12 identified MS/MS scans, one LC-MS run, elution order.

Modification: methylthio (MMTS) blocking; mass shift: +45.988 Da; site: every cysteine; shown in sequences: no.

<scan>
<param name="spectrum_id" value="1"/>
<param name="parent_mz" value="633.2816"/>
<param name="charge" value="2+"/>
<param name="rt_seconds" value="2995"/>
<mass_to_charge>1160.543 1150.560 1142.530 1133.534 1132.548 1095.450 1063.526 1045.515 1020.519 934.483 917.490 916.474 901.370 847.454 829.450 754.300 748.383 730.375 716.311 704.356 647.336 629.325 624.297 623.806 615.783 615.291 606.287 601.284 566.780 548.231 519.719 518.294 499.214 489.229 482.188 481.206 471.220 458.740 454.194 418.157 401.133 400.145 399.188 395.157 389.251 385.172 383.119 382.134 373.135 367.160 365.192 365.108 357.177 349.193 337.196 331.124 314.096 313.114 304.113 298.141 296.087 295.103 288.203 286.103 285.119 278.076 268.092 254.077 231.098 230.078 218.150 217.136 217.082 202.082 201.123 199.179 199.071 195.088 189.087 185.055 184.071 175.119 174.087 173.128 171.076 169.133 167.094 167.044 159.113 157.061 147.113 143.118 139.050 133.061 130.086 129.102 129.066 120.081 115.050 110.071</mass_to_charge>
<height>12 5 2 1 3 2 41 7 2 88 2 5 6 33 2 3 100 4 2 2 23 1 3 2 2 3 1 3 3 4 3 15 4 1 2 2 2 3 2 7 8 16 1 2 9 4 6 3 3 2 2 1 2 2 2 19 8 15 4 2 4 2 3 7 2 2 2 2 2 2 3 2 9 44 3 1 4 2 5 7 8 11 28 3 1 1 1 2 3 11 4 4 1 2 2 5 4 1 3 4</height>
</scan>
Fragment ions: {"y1": 147.113, "y2": 218.150, "y3": 349.193, "y6": 754.300, "y7": 901.370, "y8(2+)": 519.719, "y9": 1095.450, "y9(2+)": 548.231, "b4": 365.192, "b7(2+)": 395.157, "y1-H2O": 129.102, "y1-NH3": 130.086, "y2-NH3": 201.123, "a2": 143.118, "a4": 337.196, "H immonium": 110.071, "F immonium": 120.081}
Proposed peptide: GIGHFCQQMAK
Confidence: probable, 90%
Bond coverage: 8 of 10
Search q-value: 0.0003

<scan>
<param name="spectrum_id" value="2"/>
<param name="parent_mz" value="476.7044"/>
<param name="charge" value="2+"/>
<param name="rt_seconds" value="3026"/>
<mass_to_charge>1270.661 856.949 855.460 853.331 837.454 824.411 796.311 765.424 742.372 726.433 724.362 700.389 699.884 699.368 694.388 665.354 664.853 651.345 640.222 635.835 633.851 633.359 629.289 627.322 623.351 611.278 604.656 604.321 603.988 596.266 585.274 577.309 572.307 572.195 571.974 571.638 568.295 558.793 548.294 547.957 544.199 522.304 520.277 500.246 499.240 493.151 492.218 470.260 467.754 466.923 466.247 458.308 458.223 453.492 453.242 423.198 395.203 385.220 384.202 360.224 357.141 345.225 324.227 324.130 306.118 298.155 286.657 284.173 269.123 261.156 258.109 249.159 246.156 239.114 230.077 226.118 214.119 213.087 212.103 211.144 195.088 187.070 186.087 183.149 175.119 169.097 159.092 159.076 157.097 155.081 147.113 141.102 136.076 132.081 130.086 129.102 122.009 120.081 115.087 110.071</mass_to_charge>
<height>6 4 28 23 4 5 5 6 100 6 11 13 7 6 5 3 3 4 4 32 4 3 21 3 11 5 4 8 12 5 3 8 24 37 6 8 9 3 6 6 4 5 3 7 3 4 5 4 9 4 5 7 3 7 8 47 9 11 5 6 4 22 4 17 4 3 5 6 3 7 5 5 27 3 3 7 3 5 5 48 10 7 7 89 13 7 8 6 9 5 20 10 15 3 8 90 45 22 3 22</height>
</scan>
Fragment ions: {"y4": 493.151, "y5": 640.222, "y7": 796.311, "y8": 853.331, "b2": 157.097, "b3": 214.119, "a2": 129.102, "H immonium": 110.071, "F immonium": 120.081}
Proposed peptide: VGGVFHSTC
Confidence: probable, 95%
Bond coverage: 5 of 8
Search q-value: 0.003

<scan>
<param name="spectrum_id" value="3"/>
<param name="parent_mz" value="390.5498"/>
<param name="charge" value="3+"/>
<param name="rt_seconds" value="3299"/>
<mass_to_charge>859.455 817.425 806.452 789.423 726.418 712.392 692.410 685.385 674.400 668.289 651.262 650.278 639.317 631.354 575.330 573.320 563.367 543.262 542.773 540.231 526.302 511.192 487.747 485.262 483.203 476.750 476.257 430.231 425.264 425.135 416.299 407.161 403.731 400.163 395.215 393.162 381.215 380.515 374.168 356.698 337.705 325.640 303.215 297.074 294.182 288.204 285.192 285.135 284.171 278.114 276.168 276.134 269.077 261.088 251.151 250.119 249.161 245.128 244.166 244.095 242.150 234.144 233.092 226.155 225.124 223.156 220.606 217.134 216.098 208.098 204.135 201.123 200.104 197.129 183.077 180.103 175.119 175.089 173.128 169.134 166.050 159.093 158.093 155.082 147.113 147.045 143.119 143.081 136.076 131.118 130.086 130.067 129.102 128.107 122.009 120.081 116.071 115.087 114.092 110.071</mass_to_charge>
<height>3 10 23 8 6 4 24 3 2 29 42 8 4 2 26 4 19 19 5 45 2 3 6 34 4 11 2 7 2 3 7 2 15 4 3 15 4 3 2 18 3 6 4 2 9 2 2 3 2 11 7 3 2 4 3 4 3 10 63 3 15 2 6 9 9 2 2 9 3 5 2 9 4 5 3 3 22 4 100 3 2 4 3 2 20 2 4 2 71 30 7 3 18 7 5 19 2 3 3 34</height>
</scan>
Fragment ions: {"y1": 175.119, "y2": 303.215, "y3": 416.299, "y4": 563.367, "y5": 692.410, "y6": 806.452, "y6(2+)": 403.731, "y7(2+)": 485.262, "b2": 201.123, "y1-NH3": 158.093, "y5-H2O": 674.400, "y5-H2O(2+)": 337.705, "y6-NH3": 789.423, "y6-NH3(2+)": 395.215, "y7-H2O(2+)": 476.257, "y7-NH3(2+)": 476.750, "a2": 173.128, "F immonium": 120.081, "Y immonium": 136.076}
Proposed peptide: SIYNEFLKR
Confidence: confident, 99%
Bond coverage: 7 of 8
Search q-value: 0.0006

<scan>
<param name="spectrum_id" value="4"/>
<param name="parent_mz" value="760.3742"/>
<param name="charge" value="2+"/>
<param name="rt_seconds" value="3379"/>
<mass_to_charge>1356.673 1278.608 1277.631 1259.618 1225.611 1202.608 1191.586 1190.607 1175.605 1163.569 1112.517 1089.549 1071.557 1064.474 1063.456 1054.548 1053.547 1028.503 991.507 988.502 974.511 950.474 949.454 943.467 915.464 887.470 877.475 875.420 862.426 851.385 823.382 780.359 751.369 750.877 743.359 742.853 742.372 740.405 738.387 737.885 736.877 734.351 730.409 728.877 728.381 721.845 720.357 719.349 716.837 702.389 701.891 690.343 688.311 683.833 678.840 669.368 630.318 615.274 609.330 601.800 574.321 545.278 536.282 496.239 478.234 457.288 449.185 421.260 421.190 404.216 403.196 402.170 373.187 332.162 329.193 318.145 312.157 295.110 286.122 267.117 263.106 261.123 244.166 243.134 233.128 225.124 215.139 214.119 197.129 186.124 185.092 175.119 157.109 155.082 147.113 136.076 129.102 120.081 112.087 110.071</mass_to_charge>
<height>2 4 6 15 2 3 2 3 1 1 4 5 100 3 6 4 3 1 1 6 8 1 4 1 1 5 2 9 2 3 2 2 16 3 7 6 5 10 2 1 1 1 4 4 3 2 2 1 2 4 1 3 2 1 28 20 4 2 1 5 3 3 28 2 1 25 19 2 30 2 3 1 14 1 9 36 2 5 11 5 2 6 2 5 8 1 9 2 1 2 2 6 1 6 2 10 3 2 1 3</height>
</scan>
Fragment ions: {"y1": 175.119, "y3": 329.193, "y4": 457.288, "y6": 669.368, "y7": 740.405, "y8": 887.470, "y9": 974.511, "y10": 1071.557, "y10(2+)": 536.282, "y11": 1202.608, "y11(2+)": 601.800, "y12": 1259.618, "y12(2+)": 630.318, "y13": 1356.673, "y13(2+)": 678.840, "b2": 261.123, "b3": 318.145, "b4": 449.185, "b10": 1063.456, "y1-H2O": 157.109, "y10-H2O": 1053.547, "a2": 233.128, "a4": 421.190, "precursor-H2O(2+)": 751.369, "PG internal": 155.082, "PS internal": 185.092, "PGM internal": 286.122, "PSF internal": 332.162, "PSFA internal": 403.196, "PSFAPD internal": 615.274, "R-NH3 immonium": 112.087, "F immonium": 120.081, "Y immonium": 136.076, "y10-H2O 13C": 1054.548}
Proposed peptide: YPGMPSFAPDKPGR
Confidence: confident, 99%
Bond coverage: 11 of 13
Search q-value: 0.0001

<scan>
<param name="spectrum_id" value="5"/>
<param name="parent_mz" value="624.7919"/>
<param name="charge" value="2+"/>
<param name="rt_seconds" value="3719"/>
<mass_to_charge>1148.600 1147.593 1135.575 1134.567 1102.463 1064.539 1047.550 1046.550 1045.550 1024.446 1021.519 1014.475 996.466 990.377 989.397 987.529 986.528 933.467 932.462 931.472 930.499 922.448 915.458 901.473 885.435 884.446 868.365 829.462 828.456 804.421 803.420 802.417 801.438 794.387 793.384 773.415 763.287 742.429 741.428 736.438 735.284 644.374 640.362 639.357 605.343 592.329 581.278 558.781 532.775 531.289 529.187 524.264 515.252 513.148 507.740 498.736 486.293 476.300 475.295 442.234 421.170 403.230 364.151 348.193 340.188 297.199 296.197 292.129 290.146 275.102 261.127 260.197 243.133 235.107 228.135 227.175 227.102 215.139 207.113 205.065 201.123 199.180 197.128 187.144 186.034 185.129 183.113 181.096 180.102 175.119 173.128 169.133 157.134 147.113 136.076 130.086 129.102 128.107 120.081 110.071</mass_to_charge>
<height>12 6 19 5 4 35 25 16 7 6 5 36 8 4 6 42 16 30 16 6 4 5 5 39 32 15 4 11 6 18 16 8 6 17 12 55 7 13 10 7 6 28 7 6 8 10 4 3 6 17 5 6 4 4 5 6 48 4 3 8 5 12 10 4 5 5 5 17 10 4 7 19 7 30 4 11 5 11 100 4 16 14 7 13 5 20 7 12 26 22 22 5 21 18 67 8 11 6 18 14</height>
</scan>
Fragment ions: {"y1": 147.113, "y2": 260.197, "y4": 486.293, "y6": 736.438, "y7": 885.435, "y8": 1014.475, "y8(2+)": 507.740, "y9(2+)": 581.278, "b2": 235.107, "b3": 364.151, "b4": 513.148, "b6": 763.287, "b8": 989.397, "b9": 1102.463, "y1-H2O": 129.102, "y1-NH3": 130.086, "y5-H2O": 605.343, "y8-H2O": 996.466, "y8-H2O(2+)": 498.736, "a2": 207.113, "PEI internal": 340.188, "ECLH internal": 529.187, "H immonium": 110.071, "F immonium": 120.081}
Proposed peptide: SFECLHPEIK
Confidence: confident, 99%
Bond coverage: 7 of 9
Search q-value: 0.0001
Probable co-eluting peptide: IM[+15.9949]GTSPLQIDR [z=2] - y1 175.119, b2 261.127, y2 290.146, y3 403.230, y4 531.289, y5 644.374, y6 741.428, y7 828.456, y9 986.528

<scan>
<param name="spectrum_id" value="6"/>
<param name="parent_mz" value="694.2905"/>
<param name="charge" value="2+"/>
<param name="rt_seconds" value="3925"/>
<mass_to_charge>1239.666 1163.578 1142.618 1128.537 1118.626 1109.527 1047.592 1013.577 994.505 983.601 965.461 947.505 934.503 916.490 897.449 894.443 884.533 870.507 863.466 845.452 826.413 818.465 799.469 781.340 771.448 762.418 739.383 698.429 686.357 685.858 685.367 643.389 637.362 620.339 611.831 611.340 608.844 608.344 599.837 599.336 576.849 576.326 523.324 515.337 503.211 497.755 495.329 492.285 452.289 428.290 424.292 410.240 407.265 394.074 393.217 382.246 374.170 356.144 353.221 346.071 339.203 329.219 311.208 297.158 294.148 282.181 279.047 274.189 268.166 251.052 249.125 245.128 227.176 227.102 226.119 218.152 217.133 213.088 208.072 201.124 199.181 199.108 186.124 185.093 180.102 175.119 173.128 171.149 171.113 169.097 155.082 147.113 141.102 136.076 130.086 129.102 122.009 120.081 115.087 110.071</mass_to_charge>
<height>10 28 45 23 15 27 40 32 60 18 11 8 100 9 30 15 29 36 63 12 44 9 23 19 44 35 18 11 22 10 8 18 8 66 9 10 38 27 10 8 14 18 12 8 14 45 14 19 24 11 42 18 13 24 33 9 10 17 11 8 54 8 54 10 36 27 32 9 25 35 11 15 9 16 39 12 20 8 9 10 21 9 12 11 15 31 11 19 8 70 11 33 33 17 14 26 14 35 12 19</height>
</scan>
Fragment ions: {"y1": 147.113, "y2": 218.152, "y6": 739.383, "y7": 826.413, "y8": 897.449, "y9": 994.505, "y9(2+)": 497.755, "y10": 1109.527, "b2": 279.047, "b3": 394.074, "y1-H2O": 129.102, "y1-NH3": 130.086, "y2-NH3": 201.124, "a1": 122.009, "a2": 251.052, "Y immonium": 136.076}
Proposed peptide: CEDPASYMQVAK
Confidence: confident, 99%
Bond coverage: 7 of 11
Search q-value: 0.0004
Probable co-eluting peptide: LGPALATGNVVVM[+15.9949]K [z=2] - b2 171.113, b3 268.166, y2 294.148, b4 339.203, y3 393.217, b5 452.289, y4 492.285, b6 523.324, y7 762.418, y8 863.466, y9 934.503, y10 1047.592, y11 1118.626

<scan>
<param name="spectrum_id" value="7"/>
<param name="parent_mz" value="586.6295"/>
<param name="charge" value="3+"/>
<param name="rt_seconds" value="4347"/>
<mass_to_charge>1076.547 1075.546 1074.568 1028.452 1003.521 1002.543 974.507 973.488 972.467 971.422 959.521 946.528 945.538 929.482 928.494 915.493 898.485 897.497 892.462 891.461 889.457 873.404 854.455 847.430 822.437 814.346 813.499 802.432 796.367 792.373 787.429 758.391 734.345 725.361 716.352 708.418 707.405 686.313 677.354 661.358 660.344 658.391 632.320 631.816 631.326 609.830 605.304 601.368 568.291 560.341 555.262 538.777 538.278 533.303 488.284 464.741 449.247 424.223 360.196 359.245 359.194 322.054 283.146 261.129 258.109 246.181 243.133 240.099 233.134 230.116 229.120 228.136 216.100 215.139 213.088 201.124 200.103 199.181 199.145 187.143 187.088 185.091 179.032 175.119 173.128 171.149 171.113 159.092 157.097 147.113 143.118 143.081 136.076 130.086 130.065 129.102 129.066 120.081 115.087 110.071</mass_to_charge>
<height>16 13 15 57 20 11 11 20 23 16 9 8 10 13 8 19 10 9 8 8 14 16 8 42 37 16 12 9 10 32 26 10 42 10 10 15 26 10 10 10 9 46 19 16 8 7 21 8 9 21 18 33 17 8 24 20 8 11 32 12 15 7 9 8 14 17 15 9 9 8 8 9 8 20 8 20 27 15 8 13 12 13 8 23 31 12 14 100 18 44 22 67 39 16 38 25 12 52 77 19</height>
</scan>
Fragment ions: {"y1": 175.119, "y3": 359.245, "y4": 488.284, "y5": 601.368, "y6": 658.391, "y7": 787.429, "y8": 915.493, "b2": 258.109, "y8-H2O(2+)": 449.247, "b2-H2O": 240.099, "a2": 230.116}
Proposed peptide: QEQQSLEQEGLEALR
Confidence: probable, 90%
Bond coverage: 8 of 14
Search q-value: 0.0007
Probable co-eluting peptide: AAGCDFTNVVK [z=2] - b2 143.081, y1 147.113, b3 200.103, y2 246.181, y5 560.341, y7 822.437, y9 1028.452

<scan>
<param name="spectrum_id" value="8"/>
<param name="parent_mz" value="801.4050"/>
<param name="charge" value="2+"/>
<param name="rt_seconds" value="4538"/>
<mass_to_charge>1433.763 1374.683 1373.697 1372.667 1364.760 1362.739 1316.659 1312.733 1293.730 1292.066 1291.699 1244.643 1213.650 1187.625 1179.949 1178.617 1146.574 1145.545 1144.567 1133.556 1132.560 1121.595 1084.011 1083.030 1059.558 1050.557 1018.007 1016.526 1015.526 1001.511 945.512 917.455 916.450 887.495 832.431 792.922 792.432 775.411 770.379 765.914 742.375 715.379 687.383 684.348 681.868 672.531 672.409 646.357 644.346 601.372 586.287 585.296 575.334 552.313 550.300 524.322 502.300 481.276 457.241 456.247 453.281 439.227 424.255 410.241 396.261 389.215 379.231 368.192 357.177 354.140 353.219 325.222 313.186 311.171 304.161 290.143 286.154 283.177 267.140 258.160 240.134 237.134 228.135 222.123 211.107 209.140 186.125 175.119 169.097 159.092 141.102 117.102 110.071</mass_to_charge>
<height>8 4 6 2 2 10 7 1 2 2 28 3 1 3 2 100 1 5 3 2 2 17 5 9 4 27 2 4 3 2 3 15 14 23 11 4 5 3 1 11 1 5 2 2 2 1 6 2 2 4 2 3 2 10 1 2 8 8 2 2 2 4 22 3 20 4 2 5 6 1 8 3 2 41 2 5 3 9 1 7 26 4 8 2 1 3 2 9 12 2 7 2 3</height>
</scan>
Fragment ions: {"y1": 175.119, "y2": 304.161, "y4": 550.300, "y6": 775.411, "y7": 832.431, "y8": 945.512, "y9": 1059.558, "y10": 1187.625, "y11": 1316.659, "b2": 286.154, "b6": 770.379, "a2": 258.160, "W immonium": 159.092}
Proposed peptide: WVEQNLGPQFVER
Confidence: probable, 90%
Bond coverage: 9 of 12
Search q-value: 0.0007
Probable co-eluting peptide: VQEVEVPEDFGPVR [z=2] - b2 228.135, b3 357.177, b4 456.247, y8 916.450, y9 1015.526, y10 1144.567, y12 1372.667

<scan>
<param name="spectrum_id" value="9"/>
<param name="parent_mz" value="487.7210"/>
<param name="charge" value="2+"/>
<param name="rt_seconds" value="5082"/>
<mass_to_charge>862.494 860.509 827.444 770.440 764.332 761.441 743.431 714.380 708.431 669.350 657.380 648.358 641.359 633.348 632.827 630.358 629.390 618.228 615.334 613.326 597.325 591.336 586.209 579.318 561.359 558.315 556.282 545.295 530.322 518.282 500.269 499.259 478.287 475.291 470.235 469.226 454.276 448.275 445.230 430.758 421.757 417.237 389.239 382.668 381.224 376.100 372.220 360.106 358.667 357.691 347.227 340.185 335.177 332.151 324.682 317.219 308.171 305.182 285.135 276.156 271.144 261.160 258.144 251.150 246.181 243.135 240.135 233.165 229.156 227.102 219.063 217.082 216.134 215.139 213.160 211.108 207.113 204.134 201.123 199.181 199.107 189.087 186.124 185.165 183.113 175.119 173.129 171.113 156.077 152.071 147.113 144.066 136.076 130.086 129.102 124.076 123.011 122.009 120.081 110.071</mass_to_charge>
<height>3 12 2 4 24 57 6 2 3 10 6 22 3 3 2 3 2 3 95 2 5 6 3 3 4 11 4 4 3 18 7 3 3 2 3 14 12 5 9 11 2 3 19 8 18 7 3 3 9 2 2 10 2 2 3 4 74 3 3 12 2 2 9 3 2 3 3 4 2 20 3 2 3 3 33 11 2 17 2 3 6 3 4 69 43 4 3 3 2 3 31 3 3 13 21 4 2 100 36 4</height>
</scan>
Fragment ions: {"y1": 147.113, "y2": 276.156, "y3": 389.239, "y4": 518.282, "y5": 615.334, "y5(2+)": 308.171, "y6": 764.332, "y6(2+)": 382.668, "b2": 211.108, "b3": 360.106, "y1-H2O": 129.102, "y1-NH3": 130.086, "y2-H2O": 258.144, "y4-H2O": 500.269, "y5-H2O": 597.325, "a2": 183.113, "PEL internal": 340.185, "CPE internal": 376.100, "PELE internal": 469.226}
Proposed peptide: [-17.0265]-QVCPELEK
Confidence: confident, 99%
Bond coverage: 6 of 7
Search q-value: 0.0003

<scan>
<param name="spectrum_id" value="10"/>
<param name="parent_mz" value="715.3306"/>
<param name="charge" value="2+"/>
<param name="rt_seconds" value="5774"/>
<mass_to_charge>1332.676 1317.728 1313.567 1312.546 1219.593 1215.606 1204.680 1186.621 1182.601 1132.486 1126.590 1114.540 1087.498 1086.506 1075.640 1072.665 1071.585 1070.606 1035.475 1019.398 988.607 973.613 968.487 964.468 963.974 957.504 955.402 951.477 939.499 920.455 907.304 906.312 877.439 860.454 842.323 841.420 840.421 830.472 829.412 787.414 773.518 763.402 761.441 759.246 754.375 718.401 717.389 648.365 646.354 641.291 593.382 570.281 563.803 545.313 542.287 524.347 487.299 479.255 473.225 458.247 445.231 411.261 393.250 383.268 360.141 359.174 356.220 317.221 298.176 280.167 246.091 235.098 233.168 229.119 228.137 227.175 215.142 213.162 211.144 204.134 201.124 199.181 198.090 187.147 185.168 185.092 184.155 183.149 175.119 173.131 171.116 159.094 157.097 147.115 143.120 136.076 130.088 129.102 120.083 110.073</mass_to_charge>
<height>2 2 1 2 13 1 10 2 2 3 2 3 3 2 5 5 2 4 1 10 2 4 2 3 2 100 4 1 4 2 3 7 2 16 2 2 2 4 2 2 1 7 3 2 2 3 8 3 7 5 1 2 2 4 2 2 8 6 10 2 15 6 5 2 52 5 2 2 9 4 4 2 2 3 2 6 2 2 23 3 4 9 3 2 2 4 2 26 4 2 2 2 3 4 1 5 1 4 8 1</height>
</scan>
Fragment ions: {"y1": 147.115, "y6": 759.246, "y7": 906.312, "y8": 1019.398, "y9": 1132.486, "b2": 185.092, "b3": 298.176, "b4": 411.261, "b5": 524.347, "y1-H2O": 129.102, "y1-NH3": 130.088, "y7-CH4SO": 842.323, "y8-CH4SO": 955.402, "b3-H2O": 280.167, "b4-H2O": 393.250, "a2": 157.097, "a4": 383.268, "F immonium": 120.083}
Proposed peptide: SPLIIFSDCNM[+15.9949]K
Confidence: probable, 90%
Bond coverage: 6 of 11
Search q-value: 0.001

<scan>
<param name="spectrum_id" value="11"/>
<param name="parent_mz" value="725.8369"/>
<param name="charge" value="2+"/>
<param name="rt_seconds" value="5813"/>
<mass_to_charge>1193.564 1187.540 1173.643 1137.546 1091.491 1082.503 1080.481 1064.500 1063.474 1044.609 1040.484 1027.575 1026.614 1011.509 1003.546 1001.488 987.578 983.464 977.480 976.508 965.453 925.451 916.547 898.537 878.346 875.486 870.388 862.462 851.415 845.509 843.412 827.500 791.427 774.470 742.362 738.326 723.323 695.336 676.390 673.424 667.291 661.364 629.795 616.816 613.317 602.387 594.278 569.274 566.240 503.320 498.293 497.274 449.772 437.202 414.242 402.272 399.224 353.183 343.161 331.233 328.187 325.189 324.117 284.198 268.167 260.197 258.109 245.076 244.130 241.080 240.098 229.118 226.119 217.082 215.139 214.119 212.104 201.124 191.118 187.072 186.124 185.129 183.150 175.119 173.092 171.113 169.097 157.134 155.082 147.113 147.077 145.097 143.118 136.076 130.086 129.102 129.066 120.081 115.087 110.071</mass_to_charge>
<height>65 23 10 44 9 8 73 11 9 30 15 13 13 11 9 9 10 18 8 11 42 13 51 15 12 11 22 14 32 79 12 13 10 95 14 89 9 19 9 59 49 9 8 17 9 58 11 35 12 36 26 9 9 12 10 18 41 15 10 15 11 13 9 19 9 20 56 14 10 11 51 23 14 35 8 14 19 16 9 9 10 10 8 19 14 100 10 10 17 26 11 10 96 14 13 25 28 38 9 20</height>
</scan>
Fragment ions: {"y1": 175.119, "y2": 324.117, "y3": 437.202, "y4": 566.240, "y5": 667.291, "y6": 738.326, "y7": 851.415, "y8": 965.453, "y9": 1080.481, "y10": 1193.564, "b2": 258.109, "b2-H2O": 240.098, "b2-NH3": 241.080, "b3-H2O": 353.183, "b6-H2O": 695.336, "IDN internal": 343.161}
Proposed peptide: EQIDNLATELCR
Confidence: confident, 99%
Bond coverage: 10 of 11
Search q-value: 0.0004

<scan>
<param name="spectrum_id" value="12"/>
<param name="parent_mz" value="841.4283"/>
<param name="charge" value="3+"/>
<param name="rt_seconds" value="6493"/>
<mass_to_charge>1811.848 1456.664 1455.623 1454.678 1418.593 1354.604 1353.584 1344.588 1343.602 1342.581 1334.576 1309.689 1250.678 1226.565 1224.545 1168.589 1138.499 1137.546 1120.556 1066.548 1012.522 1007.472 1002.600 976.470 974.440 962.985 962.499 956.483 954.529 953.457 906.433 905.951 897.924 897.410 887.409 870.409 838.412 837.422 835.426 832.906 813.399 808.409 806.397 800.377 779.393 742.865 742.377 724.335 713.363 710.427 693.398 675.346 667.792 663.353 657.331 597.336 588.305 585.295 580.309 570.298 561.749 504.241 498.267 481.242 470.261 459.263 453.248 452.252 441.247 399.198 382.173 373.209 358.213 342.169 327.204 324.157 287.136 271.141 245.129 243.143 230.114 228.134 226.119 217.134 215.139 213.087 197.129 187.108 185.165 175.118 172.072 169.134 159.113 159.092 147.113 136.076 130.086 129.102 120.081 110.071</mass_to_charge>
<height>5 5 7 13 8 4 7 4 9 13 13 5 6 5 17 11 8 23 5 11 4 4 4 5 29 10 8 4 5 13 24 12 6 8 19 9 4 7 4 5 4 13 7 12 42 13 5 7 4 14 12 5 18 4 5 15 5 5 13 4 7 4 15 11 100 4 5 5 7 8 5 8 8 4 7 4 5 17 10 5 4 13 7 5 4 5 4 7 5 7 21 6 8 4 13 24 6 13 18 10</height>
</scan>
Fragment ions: {"y1": 175.118, "y6": 813.399, "y7": 870.409, "y8": 1007.472, "y8(2+)": 504.241, "y9(2+)": 561.749, "y11": 1334.576, "y11(2+)": 667.792, "y12(2+)": 724.335, "y14(2+)": 837.422, "y15(2+)": 905.951, "y16(2+)": 962.499, "y20(2+)": 1168.589, "y20(3+)": 779.393, "y21(3+)": 808.409, "b2": 187.108, "a2": 159.113, "precursor-H2O(3+)": 835.426, "H immonium": 110.071, "F immonium": 120.081, "Y immonium": 136.076}
Proposed peptide: VSPDTVLHLLLPDDHGYQEAFR
Confidence: confident, 99%
Bond coverage: 12 of 21
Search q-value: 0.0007
Probable co-eluting peptide: GNVQVVIPFLTESYSSSQDPPEK [z=3] - y1 147.113, b2 172.072, b3 271.141, y3 373.209, b4 399.198, y4 470.261, b5 498.267, b6 597.336, y7 800.377, y8 887.409, y9 974.440, y11 1224.545, y12 1353.584, y16 1811.848

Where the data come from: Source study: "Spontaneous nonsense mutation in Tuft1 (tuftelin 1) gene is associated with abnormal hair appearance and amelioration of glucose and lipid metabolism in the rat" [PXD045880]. Source organism: Rattus norvegicus. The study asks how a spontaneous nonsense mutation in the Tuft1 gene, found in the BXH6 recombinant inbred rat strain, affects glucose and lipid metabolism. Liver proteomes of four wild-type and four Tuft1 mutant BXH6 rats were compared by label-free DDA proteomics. Experimental condition: strain: BXH6 recombinant inbred; material: liver; genotype: wild type. The digestion used trypsin. MS/MS on Orbitrap Exploris 480, fragmentation by HCD.